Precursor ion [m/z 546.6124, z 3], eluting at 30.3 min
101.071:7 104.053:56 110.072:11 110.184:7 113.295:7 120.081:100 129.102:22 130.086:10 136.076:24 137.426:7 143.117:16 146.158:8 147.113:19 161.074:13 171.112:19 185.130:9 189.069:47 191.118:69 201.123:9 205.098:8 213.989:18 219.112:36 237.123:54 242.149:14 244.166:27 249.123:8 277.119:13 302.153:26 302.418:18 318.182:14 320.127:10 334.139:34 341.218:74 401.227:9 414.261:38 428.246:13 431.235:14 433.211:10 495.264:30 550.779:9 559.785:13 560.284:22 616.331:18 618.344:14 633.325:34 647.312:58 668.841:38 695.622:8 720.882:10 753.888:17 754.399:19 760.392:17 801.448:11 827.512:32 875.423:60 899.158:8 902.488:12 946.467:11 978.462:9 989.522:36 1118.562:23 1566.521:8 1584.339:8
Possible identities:
1. MGLAFESTK[Carbamidomethyl]STSPPK: probable, 90%
Mods: carbamidomethylation on K9 | Precursor mass error: +1.4 ppm | Explained intensity: 58% | Bond coverage: 13 of 14 | From protein: Apolipoprotein B-100 (APOB, P04114) | Protein positions: 306-320 | Organism: Homo sapiens | Precursor neutral mass: 1636.815 Da | Order taken from the database: S10-T11
Labelled peaks: {"imm(F)": 120.081, "y3": 341.218, "internal-AF-CO": 191.118, "imm(M)": 104.053, "b2": 189.069, "y12 2+": 668.841, "internal-AF": 219.112, "y9": 989.522, "y11 2+": 633.325, "y9 2+": 495.264, "y2": 244.166, "b3": 302.153, "y10": 1118.562, "y1-H2O": 129.102, "y1": 147.113, "y3 2+": 171.112, "y6": 616.331, "y14 2+": 753.888, "internal-GLA": 242.149, "a2": 161.074, "internal-FE": 277.119, "y10 2+": 559.785, "y4": 428.246, "y8": 902.488, "y7": 801.448, "y1-NH3": 130.086, "internal-LA": 185.130, "y7 2+": 401.227, "y10-H2O 2+": 550.779, "internal-FE-CO": 249.123}

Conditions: Sample organism: Homo sapiens. Hyaluronidase treatment, MARS Hu7 depletion, reduction/alkylation, ethanol precipitation, trypsin digestion, 30 kDa filter and C18 cleanup, iRT spike-in; EASY-nLC 1000 nano C18 125 min gradient on Q Exactive HF-X, DIA and DDA. The sample: material: synovial fluid; clinical group: knee osteoarthritis. Protein digestion was performed with trypsin. Measured on Q Exactive HF-X (HCD).